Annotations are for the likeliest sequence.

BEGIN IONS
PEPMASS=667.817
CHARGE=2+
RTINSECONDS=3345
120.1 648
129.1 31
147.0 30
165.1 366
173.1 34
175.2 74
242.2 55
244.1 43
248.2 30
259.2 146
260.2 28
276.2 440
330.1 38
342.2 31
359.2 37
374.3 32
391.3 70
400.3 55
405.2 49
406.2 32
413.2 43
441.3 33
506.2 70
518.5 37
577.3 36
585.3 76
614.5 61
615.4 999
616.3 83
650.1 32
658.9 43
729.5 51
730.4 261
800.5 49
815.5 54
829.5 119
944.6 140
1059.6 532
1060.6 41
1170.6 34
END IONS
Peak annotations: 615.4 [y5+], 1059.6 [y9+], 276.2 [y2+ or b2+], 730.4 [y6+], 259.2 [b2-NH3+ or y2-NH3+], 944.6 [y8+], 829.5 [y7+], 616.3 [y5+ isotope], 585.3 [y10-H2O++], 175.2 [y1+], 391.3 [b3+], 506.2 [b4+], 405.2 [y3+], 800.5 [b7-NH3+], 658.9 [precursor-H2O++], 1060.6 [y9+ isotope], 518.5 [y4+], 577.3 [a5+], 1170.6 [y10-NH3+], 374.3 [b3-NH3+], 248.2 [a2+]
Call: FQN[Deamidated]DVDPIETR [0.95]
PTMs: deamidation on N3
Monoisotopic mass: 1333.6150 Da
Matched intensity: 66%
Neutral mass: 1333.619 Da
Order taken from the database: F1-Q2, E9-T10

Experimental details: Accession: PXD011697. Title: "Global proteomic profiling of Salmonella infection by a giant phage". Sample origin: Salmonella phage SPN3US. enzyme=trypsin. Instrument | Orbitrap Fusion Lumos. MS2 resolution: low (0.5 m/z tolerance).